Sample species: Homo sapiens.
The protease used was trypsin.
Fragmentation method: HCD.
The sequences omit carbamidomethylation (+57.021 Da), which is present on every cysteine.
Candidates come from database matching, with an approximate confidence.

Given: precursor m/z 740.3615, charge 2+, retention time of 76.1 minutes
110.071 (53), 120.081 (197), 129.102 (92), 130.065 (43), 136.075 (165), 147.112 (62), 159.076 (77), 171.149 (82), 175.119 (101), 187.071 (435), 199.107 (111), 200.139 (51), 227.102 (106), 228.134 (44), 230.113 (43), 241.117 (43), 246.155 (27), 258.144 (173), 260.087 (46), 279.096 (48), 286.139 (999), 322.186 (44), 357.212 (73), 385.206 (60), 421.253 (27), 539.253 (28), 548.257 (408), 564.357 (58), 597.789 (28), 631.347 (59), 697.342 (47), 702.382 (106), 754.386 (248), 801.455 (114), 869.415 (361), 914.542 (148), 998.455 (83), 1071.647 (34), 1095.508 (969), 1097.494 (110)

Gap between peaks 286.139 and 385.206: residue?
Between the peaks lies a gap of 99.067, matching valine (V), for which the residue mass is 99.068.

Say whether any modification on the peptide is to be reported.
Yes, the peptide bears deamidation on N7.

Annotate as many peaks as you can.
y1 +R 175.119; y2 +F 322.186; y3 +V 421.253; y6 +GFE 754.386; y7 +N[Deamidated] 869.415; y8 +E 998.455; y9 +P 1095.508; y9²⁺ 548.257; y10²⁺ +V 597.789; b2 +GE 187.071; b3 +V 286.139; b4 +V 385.206; y9-H2O²⁺ 539.253; a2 159.076; a3 258.144; a4 357.212; internal-PE-CO 199.107; internal-PE 227.102; imm. F 120.081

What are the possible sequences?
#1 GEVVPEN[Deamidated]GFEVFR [0.99]

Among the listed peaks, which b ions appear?
b2, b3 and b4.

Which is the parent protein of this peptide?
Histone-lysine N-methyltransferase 2A (KMT2A, Q03164), residues 1983 to 1995.

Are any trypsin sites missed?
Missed sites: 0.

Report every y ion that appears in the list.
y1, y2, y3, y6, y7, y8, y9 and y10.